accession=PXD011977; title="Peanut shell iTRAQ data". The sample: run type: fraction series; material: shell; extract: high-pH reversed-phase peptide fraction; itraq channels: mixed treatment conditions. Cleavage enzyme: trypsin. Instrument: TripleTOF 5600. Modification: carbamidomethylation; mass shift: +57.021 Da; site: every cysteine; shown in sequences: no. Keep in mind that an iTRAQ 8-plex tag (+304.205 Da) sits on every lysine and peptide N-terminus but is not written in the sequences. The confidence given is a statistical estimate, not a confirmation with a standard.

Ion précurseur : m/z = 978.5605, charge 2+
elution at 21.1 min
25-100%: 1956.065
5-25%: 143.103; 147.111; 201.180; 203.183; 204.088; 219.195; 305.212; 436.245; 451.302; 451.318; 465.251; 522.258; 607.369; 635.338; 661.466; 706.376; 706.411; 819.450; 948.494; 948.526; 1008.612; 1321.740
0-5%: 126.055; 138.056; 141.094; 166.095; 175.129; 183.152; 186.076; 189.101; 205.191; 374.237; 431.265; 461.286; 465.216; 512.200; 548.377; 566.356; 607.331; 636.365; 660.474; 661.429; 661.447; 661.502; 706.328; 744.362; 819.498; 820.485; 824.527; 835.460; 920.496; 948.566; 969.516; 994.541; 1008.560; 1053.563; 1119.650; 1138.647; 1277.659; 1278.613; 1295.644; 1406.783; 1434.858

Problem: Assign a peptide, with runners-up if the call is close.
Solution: CGIAIEPSYPIK
Match probability: 99%
Runners-up: none

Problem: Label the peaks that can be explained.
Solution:
- 451.318: y1+ +K
- 661.447: y3+ +PI
- 824.527: y4+ +Y
- 1008.612: y6+ +PS
- 1434.858: y10+
- 465.251: b1+ +C
- 522.258: b2+ +G
- 635.338: b3+ +I
- 706.376: b4+ +A
- 948.526: b6+ +IE
- 1295.644: b9+ +PSY
- 1119.650: y7-H2O+
- 1277.659: b9-H2O+
- 305.212: tag ion